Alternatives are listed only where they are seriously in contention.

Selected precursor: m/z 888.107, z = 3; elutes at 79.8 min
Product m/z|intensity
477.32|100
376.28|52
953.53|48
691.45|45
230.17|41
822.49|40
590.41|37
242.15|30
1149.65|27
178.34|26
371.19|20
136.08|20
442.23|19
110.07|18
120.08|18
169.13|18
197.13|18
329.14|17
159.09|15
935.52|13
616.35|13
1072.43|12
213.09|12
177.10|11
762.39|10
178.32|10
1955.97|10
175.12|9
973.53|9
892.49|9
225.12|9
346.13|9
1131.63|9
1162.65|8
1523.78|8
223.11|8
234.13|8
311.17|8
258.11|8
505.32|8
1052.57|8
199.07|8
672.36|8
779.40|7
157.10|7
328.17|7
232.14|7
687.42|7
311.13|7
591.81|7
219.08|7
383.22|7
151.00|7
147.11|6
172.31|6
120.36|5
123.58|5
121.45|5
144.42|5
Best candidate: LQEAPSSSPDSWNNPVMMTLTK(+229.16) (fairly high, 90%)
Theoretical neutral mass: 2661.2981 Da; Matched intensity: 62%; Bond coverage: 10 of 21; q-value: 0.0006; From protein: cGMP-inhibited 3',5'-cyclic phosphodiesterase 3A (PDE3A, Q14432); Species: Homo sapiens
Fragment assignments:
376.28 y(1)
477.32 y(2)
590.41 y(3)
691.45 y(4)
822.49 y(5)
953.53 y(6)
1149.65 y(8)
242.15 b(2)
371.19 b(3)
442.23 b(4)
935.52 y(6)-18
225.12 b(2)-17
169.13 int(PV-28)
197.13 int(PV)
213.09 int(PD)
258.11 int(QE)
311.13 int(QEA-18)
311.17 int(NPV)
329.14 int(QEA)
159.09 Imm-W
230.17 intact tag

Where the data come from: Taxon: Homo sapiens. Recorded for this sample: material: cultured cells. The digestion used trypsin. The measurements used Orbitrap Fusion Lumos as the mass spectrometer and HCD for fragmentation.